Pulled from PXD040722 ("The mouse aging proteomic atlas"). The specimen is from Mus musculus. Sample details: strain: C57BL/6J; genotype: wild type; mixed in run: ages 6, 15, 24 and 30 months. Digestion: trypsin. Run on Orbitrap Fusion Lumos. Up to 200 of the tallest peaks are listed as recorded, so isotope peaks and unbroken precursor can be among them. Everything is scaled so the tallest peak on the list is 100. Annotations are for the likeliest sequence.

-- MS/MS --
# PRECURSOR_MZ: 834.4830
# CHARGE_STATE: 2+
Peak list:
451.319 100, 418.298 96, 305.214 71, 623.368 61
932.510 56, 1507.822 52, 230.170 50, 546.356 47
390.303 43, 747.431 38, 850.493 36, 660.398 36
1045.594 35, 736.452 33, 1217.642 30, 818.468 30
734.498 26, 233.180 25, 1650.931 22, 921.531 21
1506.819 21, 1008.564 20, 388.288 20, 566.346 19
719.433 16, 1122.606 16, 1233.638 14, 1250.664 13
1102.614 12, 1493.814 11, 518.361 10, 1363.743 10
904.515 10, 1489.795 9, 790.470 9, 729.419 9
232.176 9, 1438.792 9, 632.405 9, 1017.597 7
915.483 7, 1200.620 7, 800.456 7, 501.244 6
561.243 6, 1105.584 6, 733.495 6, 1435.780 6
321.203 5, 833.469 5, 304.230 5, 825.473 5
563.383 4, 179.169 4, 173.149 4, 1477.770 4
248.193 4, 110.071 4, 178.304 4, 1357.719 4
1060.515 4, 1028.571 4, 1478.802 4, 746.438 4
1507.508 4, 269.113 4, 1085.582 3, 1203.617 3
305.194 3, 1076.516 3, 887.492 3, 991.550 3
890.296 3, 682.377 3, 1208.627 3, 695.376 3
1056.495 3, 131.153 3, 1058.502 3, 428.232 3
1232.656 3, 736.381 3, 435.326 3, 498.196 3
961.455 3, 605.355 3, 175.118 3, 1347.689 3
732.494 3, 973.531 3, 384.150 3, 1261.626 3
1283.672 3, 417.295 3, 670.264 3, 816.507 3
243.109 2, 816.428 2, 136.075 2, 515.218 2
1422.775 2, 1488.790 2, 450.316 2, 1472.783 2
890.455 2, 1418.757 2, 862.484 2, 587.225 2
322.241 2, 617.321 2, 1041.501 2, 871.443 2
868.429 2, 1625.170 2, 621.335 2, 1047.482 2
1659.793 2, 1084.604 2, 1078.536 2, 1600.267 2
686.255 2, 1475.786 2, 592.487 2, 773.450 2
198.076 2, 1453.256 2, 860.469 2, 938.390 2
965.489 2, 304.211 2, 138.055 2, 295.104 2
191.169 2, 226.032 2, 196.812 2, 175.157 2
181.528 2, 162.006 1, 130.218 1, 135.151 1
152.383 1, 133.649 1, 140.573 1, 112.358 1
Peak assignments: 135.15 = reporter; 243.11 = QN internal; 305.21 = whole tag; 390.30 = a1; 418.30 = b1; 451.32 = y1; 518.36 = a2; 546.36 = b2; 566.35 = y2; 605.36 = y3-18; 617.32 = y9-17(2+); 623.37 = y3; 632.41 = a3; 660.40 = b3; 719.43 = a4; 729.42 = b4-18; 736.45 = y4; 747.43 = b4; 790.47 = a5; 800.46 = b5-18; 818.47 = b5; 825.47 = parent-18(2+); 850.49 = y5; 904.52 = a6; 915.48 = b6-17; 921.53 = y6; 932.51 = b6; 1008.56 = y7; 1017.60 = a7; 1028.57 = b7-17; 1045.59 = b7; 1084.60 = b8-18; 1085.58 = b8-17; 1102.61 = b8; 1105.58 = y8-17; 1122.61 = y8; 1200.62 = b9-17; 1217.64 = b9; 1232.66 = y9-18; 1233.64 = y9-17; 1250.66 = y9
Hits:
  (tmtpro)-LQNSANLGDK(tmtpro) (confidence 99%)
Elemental formula: C59[13C]14H124N16[15N]4O23 | Monoisotopic mass: 1666.9499 Da | Precursor mass error: +0.9 ppm | Matched intensity: 65% | Bond coverage: 9 of 9 | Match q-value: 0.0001 | Neutral mass: 1666.951 Da